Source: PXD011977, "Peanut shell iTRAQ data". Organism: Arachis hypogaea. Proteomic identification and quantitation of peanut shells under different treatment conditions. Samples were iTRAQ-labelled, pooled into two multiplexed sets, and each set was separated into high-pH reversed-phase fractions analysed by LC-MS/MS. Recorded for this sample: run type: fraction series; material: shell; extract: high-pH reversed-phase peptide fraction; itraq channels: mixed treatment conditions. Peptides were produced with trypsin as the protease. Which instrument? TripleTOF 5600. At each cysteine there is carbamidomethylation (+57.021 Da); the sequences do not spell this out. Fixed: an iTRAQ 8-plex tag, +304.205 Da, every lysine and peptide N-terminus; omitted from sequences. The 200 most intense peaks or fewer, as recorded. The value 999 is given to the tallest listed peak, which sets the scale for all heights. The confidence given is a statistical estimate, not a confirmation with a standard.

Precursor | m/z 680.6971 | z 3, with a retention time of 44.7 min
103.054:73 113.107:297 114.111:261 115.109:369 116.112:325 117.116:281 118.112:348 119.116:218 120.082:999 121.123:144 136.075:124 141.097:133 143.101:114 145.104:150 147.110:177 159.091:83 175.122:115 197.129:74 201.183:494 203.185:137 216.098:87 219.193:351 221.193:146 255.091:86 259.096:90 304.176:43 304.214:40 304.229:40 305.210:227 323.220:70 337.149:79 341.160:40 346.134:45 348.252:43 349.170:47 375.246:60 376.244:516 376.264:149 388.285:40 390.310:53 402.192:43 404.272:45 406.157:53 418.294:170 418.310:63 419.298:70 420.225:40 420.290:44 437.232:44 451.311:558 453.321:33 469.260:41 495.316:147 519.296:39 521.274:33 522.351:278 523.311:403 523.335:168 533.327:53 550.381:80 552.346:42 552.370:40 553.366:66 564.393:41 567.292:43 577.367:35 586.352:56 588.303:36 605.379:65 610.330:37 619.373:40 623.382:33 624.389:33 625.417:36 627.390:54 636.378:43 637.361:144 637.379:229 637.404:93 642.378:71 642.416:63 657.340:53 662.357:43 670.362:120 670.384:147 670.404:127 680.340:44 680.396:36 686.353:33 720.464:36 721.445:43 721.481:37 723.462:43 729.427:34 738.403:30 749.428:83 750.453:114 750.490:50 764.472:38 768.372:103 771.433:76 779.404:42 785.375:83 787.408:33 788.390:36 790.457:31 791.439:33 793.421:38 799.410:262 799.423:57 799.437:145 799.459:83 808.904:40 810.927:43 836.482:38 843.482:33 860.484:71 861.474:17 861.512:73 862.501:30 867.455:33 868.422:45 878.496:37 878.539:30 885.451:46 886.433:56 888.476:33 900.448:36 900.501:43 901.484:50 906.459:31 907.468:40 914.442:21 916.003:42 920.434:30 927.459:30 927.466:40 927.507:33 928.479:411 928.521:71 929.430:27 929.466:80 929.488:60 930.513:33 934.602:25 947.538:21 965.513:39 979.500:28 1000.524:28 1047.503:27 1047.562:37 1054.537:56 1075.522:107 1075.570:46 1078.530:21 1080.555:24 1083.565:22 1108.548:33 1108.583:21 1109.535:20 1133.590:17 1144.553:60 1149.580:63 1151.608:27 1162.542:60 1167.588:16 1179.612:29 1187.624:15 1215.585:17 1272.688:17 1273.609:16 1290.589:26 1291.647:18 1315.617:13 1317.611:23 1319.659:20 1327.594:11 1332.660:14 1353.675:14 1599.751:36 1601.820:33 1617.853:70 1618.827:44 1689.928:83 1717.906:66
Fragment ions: 451.311 = y1+ +K, 522.351 = y2+ +A, 637.379 = y3+ +D, 750.453 = y4+ +L, 376.244 = b1+ +A, 523.311 = b2+ +F, 670.384 = b3+ +F, 799.423 = b4+ +E, 928.479 = b5+ +E, 1075.522 = b6+ +F, 1162.542 = b7+ +S, 619.373 = y3-H2O+, 861.512 = y5-NH3+, 947.538 = y6-H2O+, 1353.675 = y9-NH3+, 1144.553 = b7-H2O+, 1273.609 = b8-NH3+, 348.252 = a1+, 495.316 = a2+, 642.378 = a3+, 406.157 = int(FEE), 305.210 = intact tag, 113.107 = tag reporter, 114.111 = tag reporter, 115.109 = tag reporter, 116.112 = tag reporter, 117.116 = tag reporter, 118.112 = tag reporter, 119.116 = tag reporter, 121.123 = tag reporter
Suggested sequence: AFFEEFSQLDAK (99%)
PTMs: only the fixed ones; Formula: C81[13C]14H142N20[15N]2O27; Theoretical neutral mass: 2039.0825 Da; Precursor mass error: -6.4 ppm; Bond coverage: 11 of 11; Observed mass: 2039.069 Da